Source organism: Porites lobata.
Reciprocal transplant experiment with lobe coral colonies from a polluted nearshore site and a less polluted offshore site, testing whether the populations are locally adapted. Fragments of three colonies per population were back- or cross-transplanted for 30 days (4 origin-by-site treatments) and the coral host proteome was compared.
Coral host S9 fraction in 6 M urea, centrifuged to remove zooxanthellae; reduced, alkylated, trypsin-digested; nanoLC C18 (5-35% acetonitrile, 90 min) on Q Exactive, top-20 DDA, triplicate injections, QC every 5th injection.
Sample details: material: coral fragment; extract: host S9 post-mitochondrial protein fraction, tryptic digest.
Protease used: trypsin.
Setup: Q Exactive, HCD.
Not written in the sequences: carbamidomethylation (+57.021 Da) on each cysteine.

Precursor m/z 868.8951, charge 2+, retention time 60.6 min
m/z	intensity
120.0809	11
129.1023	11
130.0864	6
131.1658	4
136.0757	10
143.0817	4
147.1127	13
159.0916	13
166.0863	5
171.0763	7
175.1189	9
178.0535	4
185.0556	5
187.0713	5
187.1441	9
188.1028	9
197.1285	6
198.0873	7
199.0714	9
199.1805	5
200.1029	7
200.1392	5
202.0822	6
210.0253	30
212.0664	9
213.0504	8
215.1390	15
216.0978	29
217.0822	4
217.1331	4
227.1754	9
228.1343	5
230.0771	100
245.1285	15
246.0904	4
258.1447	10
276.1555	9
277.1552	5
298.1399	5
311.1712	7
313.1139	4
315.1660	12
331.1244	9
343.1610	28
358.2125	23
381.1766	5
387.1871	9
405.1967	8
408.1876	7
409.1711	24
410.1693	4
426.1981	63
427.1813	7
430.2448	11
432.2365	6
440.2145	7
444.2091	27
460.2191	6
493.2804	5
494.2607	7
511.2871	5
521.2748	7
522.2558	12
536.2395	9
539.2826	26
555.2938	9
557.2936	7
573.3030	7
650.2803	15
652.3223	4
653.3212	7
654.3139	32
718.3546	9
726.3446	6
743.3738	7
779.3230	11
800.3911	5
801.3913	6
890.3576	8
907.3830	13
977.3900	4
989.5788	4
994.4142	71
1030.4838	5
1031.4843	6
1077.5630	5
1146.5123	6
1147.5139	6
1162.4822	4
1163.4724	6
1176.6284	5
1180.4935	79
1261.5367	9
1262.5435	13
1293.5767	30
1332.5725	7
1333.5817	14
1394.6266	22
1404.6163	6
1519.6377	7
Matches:
1. DNLTLWSQENMEEK: 99%
Modified residues: none; Calculated monoisotopic mass: 1735.7723 Da; Backbone bonds with an ion: 12 of 13; Precursor neutral mass: 1735.776 Da
Marked peaks: 129.1023 (y1-H2O) | 130.0864 (y1-NH3) | 147.1127 (y1) | 159.0916 (W immonium) | 187.1441 (LT-CO internal) | 188.1028 (SQ-CO internal) | 197.1285 (LT-H2O internal) | 198.0873 (SQ-H2O internal) | 200.1392 (NL-CO internal) | 202.0822 (a2) | 212.0664 (b2-H2O) | 213.0504 (b2-NH3) | 215.1390 (LT internal) | 216.0978 (SQ internal) | 228.1343 (NL internal) | 230.0771 (b2) | 246.0904 (NM internal) | 258.1447 (y2-H2O) | 276.1555 (y2) | 315.1660 (a3) | 343.1610 (b3) | 387.1871 (y3-H2O) | 405.1967 (y3) | 426.1981 (b4-H2O) | 427.1813 (b4-NH3) | 444.2091 (b4) | 536.2395 (y4) | 539.2826 (b5-H2O) | 557.2936 (b5) | 650.2803 (y5) | 726.3446 (b6-NH3) | 743.3738 (b6) | 779.3230 (y6) | 890.3576 (y7-NH3) | 907.3830 (y7) | 977.3900 (y8-NH3) | 994.4142 (y8) | 1162.4822 (y9-H2O) | 1163.4724 (y9-NH3) | 1180.4935 (y9) | 1293.5767 (y10) | 1394.6266 (y11)